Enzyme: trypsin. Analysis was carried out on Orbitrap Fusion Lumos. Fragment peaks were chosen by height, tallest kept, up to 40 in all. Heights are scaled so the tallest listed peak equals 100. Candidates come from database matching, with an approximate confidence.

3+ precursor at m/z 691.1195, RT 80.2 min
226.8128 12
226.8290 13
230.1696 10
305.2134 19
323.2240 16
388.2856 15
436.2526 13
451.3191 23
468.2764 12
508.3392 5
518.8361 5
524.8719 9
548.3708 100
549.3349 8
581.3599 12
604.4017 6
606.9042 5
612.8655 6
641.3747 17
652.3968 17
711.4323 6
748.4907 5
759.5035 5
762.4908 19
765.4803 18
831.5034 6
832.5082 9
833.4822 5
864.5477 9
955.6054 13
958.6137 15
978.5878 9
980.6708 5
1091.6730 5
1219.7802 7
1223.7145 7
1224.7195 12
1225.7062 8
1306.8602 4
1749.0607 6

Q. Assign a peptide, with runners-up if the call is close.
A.
1. [+304.2071]-YLAIVNLK[+304.2071]PK[+304.2071], 0.99

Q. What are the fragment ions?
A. 305.2134 cleaved tag, 451.3191 y1, 468.2764 b1, 548.3708 y2, 581.3599 b2, 604.4017 y5²⁺, 652.3968 b3, 759.5035 internal VNLK[+304.2071], 762.4908 b8²⁺, 765.4803 b4, 864.5477 b5, 978.5878 b6, 980.6708 y3, 1091.6730 b7, 1306.8602 y6

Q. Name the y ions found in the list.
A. y1, y2, y3, y5 and y6.

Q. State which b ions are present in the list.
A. b1, b2, b3, b4, b5, b6, b7 and b8.

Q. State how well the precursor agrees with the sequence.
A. m/z calculated: 691.1202. Resulting error: -1.0 ppm.